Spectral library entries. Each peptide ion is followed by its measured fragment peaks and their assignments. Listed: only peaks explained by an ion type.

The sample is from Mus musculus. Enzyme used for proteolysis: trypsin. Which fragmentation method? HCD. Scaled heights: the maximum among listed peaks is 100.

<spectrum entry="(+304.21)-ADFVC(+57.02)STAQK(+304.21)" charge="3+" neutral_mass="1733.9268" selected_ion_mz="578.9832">
<Mz>120.081 200.103 281.680 290.194 305.215 376.252 451.321 491.279 561.372 562.352 610.353 638.348 650.417 709.421 737.416 751.465 838.497 869.453 897.447 966.469 984.479 998.526 1067.515</Mz>
<RelativeIntensity>10.53 3.37 6.49 3.93 6.55 3.67 61.43 24.29 5.43 22.78 3.69 83.01 31.08 8.42 100.00 8.73 11.37 3.55 16.66 7.74 5.60 3.30 4.59</RelativeIntensity>
<ion>"imm(F)" "int. AQ" "y2-NH3 2+" "y2 2+" "whole tag" "b1" "y1" "b2" "y2-H2O" "y2-NH3" "a3" "b3" "y3" "a4" "b4" "y4" "y5" "a5" "b5" "b6-H2O" "b6" "y6" "b7-H2O"</ion>
</spectrum>
How sure: 99%

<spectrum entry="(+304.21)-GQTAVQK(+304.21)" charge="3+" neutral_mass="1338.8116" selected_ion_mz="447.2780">
<Mz>226.164 228.134 281.680 290.193 305.214 362.236 451.320 490.295 561.370 562.352 573.332 579.379 591.343 634.385 644.370 662.380 678.448 733.452 761.449</Mz>
<RelativeIntensity>5.20 6.26 16.53 5.64 21.10 18.47 78.73 40.31 9.65 43.89 48.48 76.30 62.86 13.57 12.46 100.00 30.60 5.69 13.83</RelativeIntensity>
<ion>"y1 2+" "int. VQ" "y2-NH3 2+" "y2 2+" "whole tag" "b1" "y1" "b2" "y2-H2O" "y2-NH3" "b3-H2O" "y2" "b3" "a4" "b4-H2O" "b4" "y3" "a5" "b5"</ion>
</spectrum>
How sure: 99%